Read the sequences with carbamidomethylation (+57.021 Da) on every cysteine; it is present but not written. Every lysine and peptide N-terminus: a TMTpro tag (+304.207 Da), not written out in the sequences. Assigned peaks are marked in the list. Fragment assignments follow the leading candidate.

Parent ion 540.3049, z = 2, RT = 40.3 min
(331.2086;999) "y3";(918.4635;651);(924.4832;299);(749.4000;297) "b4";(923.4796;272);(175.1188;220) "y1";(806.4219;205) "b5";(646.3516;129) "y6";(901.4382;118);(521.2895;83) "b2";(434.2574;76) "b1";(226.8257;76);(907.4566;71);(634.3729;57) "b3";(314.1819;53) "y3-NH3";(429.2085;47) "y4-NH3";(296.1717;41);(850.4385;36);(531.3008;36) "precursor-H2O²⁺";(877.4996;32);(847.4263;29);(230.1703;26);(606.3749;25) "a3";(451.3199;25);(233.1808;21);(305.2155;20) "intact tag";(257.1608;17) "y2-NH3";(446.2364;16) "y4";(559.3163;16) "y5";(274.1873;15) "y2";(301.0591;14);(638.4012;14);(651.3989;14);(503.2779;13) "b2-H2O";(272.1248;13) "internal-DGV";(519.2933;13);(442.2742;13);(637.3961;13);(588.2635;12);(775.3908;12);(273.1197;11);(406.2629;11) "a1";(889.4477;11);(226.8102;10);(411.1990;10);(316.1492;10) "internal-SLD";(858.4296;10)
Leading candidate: ESLDGVR
How sure: very strong
Alternative assignments: none
Modifications: only the fixed ones
Molecular formula: C39[13C]7H79N11[15N]2O16
Error: +0.9 ppm
Explained intensity: 56%
Bond coverage: 6 of 6
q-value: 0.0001
Protein: ABC transporter, nucleotide binding/ATPase protein (ygaD, Q6MRD0)
Species: Bdellovibrio bacteriovorus
Neutral mass: 1078.595 Da
Order not fixed by the main ion series: none

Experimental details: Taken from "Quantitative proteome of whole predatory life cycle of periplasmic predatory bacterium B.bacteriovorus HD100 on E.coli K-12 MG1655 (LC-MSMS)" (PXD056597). Sampled organism(s): Bdellovibrio bacteriovorus HD100. The study measures the proteome of the predatory bacterium Bdellovibrio bacteriovorus HD100 across its whole predatory life cycle on Escherichia coli K-12 MG1655 prey, sampling from 15 min to 7 h after mixing, plus attack-phase predator and prey-only controls. Each biological replicate (five in total) was TMTpro 18-plex labelled with a pooled reference, then fractionated at high pH before LC-MS/MS. The proteins were cleaved with trypsin. These spectra were measured on Orbitrap Fusion Lumos.